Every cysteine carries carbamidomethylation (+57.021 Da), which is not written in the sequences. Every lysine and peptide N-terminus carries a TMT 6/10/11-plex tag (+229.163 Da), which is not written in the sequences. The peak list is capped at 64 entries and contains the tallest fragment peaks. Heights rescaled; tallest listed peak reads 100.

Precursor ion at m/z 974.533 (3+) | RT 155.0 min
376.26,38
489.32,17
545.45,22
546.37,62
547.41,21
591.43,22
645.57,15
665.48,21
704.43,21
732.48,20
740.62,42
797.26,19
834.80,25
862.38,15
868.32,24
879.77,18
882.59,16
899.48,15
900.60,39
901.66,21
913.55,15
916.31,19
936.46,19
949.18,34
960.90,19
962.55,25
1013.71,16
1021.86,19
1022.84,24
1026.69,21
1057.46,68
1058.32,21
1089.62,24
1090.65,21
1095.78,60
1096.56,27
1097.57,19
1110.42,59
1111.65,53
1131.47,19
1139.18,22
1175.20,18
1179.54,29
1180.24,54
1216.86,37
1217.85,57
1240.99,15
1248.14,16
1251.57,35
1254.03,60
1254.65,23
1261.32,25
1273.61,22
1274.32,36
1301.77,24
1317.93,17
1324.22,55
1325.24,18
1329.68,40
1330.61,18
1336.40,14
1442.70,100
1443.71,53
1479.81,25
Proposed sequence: GIEAGSEDIDILPN(+0.98)GLAFFSVGLK (90%)
Modified residues: deamidation on N14; Chemical formula: C128[13C]8H215N27[15N]2O41; Monoisotopic mass: 2920.5839 Da; Bonds covered: 9 of 23
Fragment assignments: 376.26 [y1] | 489.32 [y2] | 546.37 [y3] | 645.57 [y4] | 732.48 [y5] | 1026.69 [y7] | 1479.81 [y12] | 740.62 [y12(2+)] | 797.26 [y13(2+)] | 1089.62 [y18(2+)] | 1329.68 [b11] | 665.48 [b11(2+)] | 1442.70 [b12] | 1095.78 [b19(2+)] | 1139.18 [b20(2+)] | 1216.86 [b22(2+)] | 1273.61 [b23(2+)] | 547.41 [y3 iso1] | 1330.61 [b11 iso1] | 1443.71 [b12 iso1]

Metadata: The sample was obtained from Homo sapiens. The peptides result from digestion with trypsin. The measurements used Orbitrap Fusion Lumos as the mass spectrometer and CID for fragmentation. Fragment masses are of low resolution, good to about 0.5 m/z.